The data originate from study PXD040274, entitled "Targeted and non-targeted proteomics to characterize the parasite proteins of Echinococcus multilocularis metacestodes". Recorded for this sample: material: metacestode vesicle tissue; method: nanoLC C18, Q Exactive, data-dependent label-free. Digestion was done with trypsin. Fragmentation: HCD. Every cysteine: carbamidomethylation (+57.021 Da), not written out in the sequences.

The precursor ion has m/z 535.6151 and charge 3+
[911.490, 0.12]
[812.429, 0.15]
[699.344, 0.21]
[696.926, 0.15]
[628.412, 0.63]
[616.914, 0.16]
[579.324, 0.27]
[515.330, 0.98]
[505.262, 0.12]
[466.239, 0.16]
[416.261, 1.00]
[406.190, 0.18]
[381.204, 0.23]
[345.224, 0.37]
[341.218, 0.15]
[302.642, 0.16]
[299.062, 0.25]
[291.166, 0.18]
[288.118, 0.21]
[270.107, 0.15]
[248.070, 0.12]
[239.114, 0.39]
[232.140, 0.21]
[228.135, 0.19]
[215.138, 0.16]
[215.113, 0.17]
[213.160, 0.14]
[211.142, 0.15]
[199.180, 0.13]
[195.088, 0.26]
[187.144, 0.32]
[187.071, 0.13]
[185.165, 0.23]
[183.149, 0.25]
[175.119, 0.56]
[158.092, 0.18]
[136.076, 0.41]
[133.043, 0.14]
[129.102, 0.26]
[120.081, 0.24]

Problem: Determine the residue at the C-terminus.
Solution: Arginine (R)

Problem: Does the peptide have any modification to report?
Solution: No modifications to list.

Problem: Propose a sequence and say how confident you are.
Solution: ADTISCDTLLVAIGR
Certainty: near certain

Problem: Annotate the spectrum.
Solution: 416.261 (y4); 515.330 (y5); 628.412 (y6); 175.119 (y1); 345.224 (y3); 187.144 (int(TI-CO)); 185.165 (int(LV-CO)); 232.140 (y2); 288.118 (b3); 158.092 (y1-NH3); 215.113 (y2-NH3); 215.138 (int(TI)); 270.107 (b3-H2O); 341.218 (int(VAIG)); 213.160 (int(LV)); 133.043 (imm(C(cam))); 187.071 (b2); 248.070 (int(SC))

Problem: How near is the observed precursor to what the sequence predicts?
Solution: The m/z calculates to 535.6153, so the error is -0.3 ppm.

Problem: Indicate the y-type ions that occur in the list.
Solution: y1, y2, y3, y4, y5 and y6.

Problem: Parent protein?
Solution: Dihydrolipoyl dehydrogenase (EmuJ_000870200, A0A068Y997), residues 286 to 300.

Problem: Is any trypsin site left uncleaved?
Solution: There are none.